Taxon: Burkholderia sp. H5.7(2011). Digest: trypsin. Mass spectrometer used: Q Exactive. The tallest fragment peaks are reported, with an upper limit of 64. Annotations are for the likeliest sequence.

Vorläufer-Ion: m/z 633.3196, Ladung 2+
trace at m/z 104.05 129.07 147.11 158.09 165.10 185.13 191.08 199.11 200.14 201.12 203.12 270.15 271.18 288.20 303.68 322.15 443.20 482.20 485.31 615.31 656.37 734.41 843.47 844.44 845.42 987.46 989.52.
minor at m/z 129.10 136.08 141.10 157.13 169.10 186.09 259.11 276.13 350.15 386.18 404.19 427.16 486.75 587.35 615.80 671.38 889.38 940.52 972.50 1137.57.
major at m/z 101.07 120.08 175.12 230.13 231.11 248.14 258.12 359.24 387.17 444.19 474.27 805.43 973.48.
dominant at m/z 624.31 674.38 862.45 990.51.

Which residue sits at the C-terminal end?
That is arginine (R).

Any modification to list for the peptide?
No.

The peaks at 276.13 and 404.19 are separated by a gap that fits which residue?
The gap amounts to 128.06; the matching residue is glutamine (Q) at residue mass 128.06.

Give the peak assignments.
101.07 a1
104.05 imm(M)
120.08 imm(F)
157.13 internal AL-CO
158.09 y1-NH3
175.12 y1
185.13 internal AL
186.09 internal QG
201.12 internal SI
248.14 a2
258.12 b2-H2O
259.11 b2-NH3
271.18 y2-NH3
276.13 b2
288.20 y2
359.24 y3
386.18 b3-H2O
387.17 b3-NH3
404.19 b3
443.20 b4-H2O
444.19 b4-NH3
474.27 y4
486.75 y9-H2O^2
587.35 y5
624.31 p-H2O^2
656.37 y6-H2O
674.38 y6
805.43 y7
844.44 y8-H2O
845.42 y8-NH3
862.45 y8
972.50 y9-H2O
973.48 y9-NH3
990.51 y9
1137.57 y10

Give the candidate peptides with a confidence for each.
QFQGMSIDALR [99%]

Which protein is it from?
Acetyl-coenzyme A carboxylase carboxyl transferase subunit alpha (accA, A0AAU8USS8, Burkholderia ubonensis), residues 293 to 303; the same sequence is also encoded elsewhere (other genes: 1).

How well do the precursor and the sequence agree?
Computed m/z 633.3190, giving +1.0 ppm error.

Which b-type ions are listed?
b2 and b3.